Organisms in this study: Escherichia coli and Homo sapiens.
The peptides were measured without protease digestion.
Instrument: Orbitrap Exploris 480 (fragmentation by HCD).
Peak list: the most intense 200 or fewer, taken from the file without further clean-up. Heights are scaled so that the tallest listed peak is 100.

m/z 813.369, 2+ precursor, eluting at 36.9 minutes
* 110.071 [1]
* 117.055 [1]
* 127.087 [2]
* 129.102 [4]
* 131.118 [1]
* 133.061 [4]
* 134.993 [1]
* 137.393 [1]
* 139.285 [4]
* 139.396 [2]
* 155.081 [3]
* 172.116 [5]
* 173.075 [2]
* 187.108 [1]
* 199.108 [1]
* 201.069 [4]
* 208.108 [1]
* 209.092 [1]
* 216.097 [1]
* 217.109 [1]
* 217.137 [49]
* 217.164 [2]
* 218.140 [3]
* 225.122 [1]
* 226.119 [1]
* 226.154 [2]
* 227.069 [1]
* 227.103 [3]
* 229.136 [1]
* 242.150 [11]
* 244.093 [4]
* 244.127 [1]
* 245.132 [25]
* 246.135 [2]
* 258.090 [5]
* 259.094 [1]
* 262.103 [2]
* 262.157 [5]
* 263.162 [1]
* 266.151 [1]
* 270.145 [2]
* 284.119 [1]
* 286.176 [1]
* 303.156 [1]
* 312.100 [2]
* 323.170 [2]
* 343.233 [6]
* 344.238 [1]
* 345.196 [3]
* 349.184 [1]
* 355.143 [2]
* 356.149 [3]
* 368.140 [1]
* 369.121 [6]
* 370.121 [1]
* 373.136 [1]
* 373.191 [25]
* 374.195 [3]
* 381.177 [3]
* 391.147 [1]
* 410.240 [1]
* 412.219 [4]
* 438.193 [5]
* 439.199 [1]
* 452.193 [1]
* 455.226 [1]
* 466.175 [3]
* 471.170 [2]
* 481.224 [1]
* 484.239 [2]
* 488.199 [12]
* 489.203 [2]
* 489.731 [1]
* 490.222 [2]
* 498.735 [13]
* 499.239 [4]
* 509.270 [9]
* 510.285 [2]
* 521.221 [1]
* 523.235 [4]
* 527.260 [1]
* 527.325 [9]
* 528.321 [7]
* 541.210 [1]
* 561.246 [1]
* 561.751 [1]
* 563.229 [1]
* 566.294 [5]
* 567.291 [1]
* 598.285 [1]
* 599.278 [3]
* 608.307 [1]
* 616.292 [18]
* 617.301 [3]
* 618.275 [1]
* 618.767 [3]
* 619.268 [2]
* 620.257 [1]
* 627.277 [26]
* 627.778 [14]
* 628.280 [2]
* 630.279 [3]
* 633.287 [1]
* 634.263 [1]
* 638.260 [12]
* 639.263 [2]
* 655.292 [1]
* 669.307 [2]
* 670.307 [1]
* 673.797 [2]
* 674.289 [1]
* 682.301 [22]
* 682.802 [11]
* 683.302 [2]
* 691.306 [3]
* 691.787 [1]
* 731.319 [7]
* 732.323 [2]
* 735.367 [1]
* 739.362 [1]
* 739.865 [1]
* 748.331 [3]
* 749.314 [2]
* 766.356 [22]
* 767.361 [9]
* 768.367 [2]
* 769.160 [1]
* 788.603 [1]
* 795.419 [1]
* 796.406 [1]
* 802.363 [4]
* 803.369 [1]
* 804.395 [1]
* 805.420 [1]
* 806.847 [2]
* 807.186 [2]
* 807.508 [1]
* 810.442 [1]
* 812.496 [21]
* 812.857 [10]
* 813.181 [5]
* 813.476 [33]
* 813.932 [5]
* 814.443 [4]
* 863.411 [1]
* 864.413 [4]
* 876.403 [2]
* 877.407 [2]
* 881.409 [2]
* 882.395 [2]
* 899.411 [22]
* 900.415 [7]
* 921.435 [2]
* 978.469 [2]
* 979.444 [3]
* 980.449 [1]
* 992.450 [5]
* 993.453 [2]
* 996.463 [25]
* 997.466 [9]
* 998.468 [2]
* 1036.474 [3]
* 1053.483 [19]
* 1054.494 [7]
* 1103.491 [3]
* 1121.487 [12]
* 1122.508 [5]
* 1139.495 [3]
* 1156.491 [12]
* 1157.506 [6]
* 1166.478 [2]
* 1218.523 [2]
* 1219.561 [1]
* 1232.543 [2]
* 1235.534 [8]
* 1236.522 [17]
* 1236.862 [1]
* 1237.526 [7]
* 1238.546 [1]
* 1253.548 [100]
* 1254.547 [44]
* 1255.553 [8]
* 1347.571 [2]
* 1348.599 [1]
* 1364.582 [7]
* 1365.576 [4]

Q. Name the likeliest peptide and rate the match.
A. MLQPCGPPADKPEEN
Estimated probability: 99%

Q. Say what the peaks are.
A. 133.061 [y1], 262.103 [y2], 391.147 [y3], 488.199 [y4], 616.292 [y5], 731.319 [y6], 802.363 [y7], 899.411 [y8], 996.463 [y9], 498.735 [y9 2+], 1053.483 [y10], 1156.491 [y11], 1253.548 [y12], 627.277 [y12 2+], 691.306 [y13 2+], 245.132 [b2], 373.191 [b3], 630.279 [b6], 244.093 [y2-H2O], 373.136 [y3-H2O], 471.170 [y4-NH3], 598.285 [y5-H2O], 979.444 [y9-NH3], 489.731 [y9-H2O 2+], 490.222 [y9-NH3 2+], 1235.534 [y12-H2O], 1236.522 [y12-NH3], 618.275 [y12-H2O 2+], 618.767 [y12-NH3 2+], 1364.582 [y13-NH3], 682.301 [y13-H2O 2+], 217.137 [a2], 345.196 [a3], 127.087 [int GP-CO], 155.081 [int GP], 173.075 [int PC-CO], 199.108 [int PE-CO], 201.069 [int PC], 209.092 [int PE-H2O], 226.119 [int QP], 226.154 [int KP], 227.103 [int PE], 242.150 [int LQ], 244.127 [int DK], 258.090 [int PCG], 259.094 [int EE], 266.151 [int PPA], 323.170 [int GPPA], 355.143 [int PCGP], 381.177 [int PPAD], 412.219 [int PADK], 452.193 [int PCGPP], 484.239 [int KPEE], 509.270 [int PPADK], 523.235 [int PCGPPA], 218.140 [a2 iso1], 246.135 [b2 iso1], 374.195 [b3 iso1], 489.203 [y4 iso1], 499.239 [y9 2+ iso1], 617.301 [y5 iso1], 619.268 [y12-NH3 2+ iso1], 627.778 [y12 2+ iso1], 628.280 [y12 2+ iso2], 682.802 [y13-H2O 2+ iso1], 683.302 [y13-H2O 2+ iso2], 732.323 [y6 iso1], 803.369 [y7 iso1], 900.415 [y8 iso1], 980.449 [y9-NH3 iso1], 997.466 [y9 iso1], 998.468 [y9 iso2], 1054.494 [y10 iso1], 1237.526 [y12-NH3 iso1], 1254.547 [y12 iso1], 1255.553 [y12 iso2], 1365.576 [y13-NH3 iso1]